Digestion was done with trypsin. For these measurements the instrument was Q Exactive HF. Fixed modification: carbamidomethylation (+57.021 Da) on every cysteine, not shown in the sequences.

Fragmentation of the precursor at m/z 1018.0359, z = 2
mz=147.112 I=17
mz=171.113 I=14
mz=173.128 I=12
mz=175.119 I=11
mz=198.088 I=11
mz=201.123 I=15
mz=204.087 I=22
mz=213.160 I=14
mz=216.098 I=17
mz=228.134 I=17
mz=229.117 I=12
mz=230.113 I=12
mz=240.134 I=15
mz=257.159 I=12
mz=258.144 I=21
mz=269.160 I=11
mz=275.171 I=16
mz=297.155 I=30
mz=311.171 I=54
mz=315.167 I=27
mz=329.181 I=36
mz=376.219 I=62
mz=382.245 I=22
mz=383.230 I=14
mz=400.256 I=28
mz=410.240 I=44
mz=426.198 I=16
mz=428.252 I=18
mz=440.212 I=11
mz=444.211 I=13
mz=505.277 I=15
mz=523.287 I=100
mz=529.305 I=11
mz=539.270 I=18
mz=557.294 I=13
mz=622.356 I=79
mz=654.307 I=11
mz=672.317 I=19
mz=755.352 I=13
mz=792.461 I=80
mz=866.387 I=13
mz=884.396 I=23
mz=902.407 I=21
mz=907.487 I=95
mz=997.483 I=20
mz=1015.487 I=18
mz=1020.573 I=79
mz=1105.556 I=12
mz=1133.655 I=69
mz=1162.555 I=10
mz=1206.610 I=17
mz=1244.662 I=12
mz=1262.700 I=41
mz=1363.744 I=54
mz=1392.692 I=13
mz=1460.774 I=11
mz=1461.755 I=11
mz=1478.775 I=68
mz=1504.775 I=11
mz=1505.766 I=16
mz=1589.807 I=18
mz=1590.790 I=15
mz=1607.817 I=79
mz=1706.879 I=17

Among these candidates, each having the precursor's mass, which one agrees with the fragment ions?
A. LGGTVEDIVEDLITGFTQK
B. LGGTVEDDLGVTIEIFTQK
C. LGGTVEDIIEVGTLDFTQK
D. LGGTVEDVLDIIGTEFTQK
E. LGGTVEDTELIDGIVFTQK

E.

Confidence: secure
Explained peaks:
y(4) 523.29
y(8) 907.49
y(7) 792.46
y(5) 622.36
y(9) 1020.57
y(14) 1607.82
y(10) 1133.66
y(13) 1478.78
y(3) 376.22
y(12) 1363.74
b(4)-H2O 311.17
b(5)-H2O 410.24
y(11) 1262.70
b(4) 329.18
a(5) 400.26
GGTV internal 315.17
b(9)-H2O 884.40
y(2)-NH3 258.14
b(9) 902.41
b(10)-H2O 997.48
b(7) 672.32
y(14)-H2O 1589.81
b(10) 1015.49
b(5) 428.25
y(15) 1706.88
y(1) 147.11
GGT internal 216.10
b(3) 228.13
y(2) 275.17
TV internal 201.12
y(4)-H2O 505.28
y(14)-NH3 1590.79
IV internal 213.16
b(2) 171.11
b(6) 557.29
b(8)-H2O 755.35
TV-CO internal 173.13
VE internal 229.12
y(2)-H2O 257.16
TQ internal 230.11
y(13)-H2O 1460.77
y(13)-NH3 1461.76
b(7)-H2O 654.31
GGT-H2O internal 198.09